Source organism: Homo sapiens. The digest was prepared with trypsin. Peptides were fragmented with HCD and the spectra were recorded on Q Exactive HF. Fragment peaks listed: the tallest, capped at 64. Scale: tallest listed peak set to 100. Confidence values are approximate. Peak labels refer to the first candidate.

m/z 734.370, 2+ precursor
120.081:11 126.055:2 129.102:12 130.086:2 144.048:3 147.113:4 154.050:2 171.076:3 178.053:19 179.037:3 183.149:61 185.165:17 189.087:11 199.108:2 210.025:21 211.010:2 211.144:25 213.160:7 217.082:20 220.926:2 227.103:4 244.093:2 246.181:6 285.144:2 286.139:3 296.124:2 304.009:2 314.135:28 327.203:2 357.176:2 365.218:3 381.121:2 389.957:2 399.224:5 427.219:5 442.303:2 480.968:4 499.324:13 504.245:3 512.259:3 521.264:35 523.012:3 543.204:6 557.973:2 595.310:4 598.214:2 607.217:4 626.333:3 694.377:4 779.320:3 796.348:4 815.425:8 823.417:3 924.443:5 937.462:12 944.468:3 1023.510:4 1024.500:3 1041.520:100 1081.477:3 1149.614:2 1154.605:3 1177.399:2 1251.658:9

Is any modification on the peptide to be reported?
No, none.

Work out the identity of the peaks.
183.149 = internal PI-CO, 189.087 = a2, 199.108 = internal EP-CO, 211.144 = internal PI, 217.082 = b2, 227.103 = internal EP, 246.181 = y2, 286.139 = a3, 296.124 = b3-H2O, 314.135 = b3, 399.224 = a4, 427.219 = b4, 442.303 = y4, 499.324 = y5, 512.259 = y10-H2O^2+, 521.264 = y10^2+, 543.204 = internal PESND, 626.333 = y12^2+, 815.425 = y8, 944.468 = y9, 1023.510 = y10-H2O, 1024.500 = y10-NH3, 1041.520 = y10, 1154.605 = y11, 1251.658 = y12

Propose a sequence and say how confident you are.
SEPIPESNDGPVKV
ID confidence: 99%